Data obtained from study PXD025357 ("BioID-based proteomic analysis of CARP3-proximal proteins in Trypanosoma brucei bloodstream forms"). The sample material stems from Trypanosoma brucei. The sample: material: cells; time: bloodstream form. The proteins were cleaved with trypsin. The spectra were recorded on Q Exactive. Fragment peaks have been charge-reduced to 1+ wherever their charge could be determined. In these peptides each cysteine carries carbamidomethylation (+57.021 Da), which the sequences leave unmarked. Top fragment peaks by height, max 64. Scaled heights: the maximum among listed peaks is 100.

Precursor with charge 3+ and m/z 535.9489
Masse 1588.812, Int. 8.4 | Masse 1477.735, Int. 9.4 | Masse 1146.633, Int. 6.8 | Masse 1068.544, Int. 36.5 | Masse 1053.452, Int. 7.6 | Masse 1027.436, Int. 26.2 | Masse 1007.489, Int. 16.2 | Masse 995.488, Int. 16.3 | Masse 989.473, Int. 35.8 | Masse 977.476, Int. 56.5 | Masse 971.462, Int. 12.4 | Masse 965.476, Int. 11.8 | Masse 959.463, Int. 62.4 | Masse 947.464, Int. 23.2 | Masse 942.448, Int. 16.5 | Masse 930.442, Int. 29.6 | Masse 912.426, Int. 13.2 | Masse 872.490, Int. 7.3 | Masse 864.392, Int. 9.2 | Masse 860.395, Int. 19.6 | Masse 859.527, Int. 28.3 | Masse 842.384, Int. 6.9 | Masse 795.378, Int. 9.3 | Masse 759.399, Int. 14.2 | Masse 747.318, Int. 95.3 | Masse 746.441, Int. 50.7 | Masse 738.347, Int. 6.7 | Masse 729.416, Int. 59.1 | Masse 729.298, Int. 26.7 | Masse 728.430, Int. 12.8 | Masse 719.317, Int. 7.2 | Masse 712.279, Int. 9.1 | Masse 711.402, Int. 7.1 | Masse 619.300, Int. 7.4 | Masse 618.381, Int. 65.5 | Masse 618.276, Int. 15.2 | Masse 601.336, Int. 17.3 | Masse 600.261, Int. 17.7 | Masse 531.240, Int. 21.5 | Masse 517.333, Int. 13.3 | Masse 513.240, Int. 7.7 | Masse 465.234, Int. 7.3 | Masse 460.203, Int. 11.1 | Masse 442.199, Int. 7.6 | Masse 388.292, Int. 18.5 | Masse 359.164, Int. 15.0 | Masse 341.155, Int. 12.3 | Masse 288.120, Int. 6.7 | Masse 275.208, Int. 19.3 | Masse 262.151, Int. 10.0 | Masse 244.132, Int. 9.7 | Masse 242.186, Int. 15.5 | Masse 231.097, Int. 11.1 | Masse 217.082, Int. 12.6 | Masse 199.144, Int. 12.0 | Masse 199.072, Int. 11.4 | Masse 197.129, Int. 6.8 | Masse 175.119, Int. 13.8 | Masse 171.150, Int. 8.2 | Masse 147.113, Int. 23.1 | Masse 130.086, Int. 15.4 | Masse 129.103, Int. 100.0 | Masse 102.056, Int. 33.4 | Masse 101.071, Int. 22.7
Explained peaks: 147.11 = y1 | 275.21 = y2 | 388.29 = y3 | 517.33 = y4 | 618.38 = y5 | 746.44 = y6 | 859.53 = y7 | 1146.63 = y10 | 1477.74 = y13 | 244.13 = b2 | 460.20 = b4 | 531.24 = b5 | 618.28 = b6 | 747.32 = b7 | 860.40 = b8 | 129.10 = y1-H2O | 130.09 = y1-NH3 | 728.43 = y6-H2O | 729.42 = y6-NH3 | 442.20 = b4-H2O | 600.26 = b6-H2O | 729.30 = b7-H2O | 842.38 = b8-H2O | 719.32 = a7 | 199.07 = internal SE-H2O | 217.08 = internal SE | 231.10 = internal TE | 242.19 = internal LK | 288.12 = internal SEA | 101.07 = immonium Q | 102.06 = immonium E
Rank 1: KDSEASEIQTELKK [99%]
Modified residues: none
Chemical formula: C67H116N18O27
Precursor mass error: -0.5 ppm
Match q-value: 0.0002
Precursor neutral mass: 1604.825 Da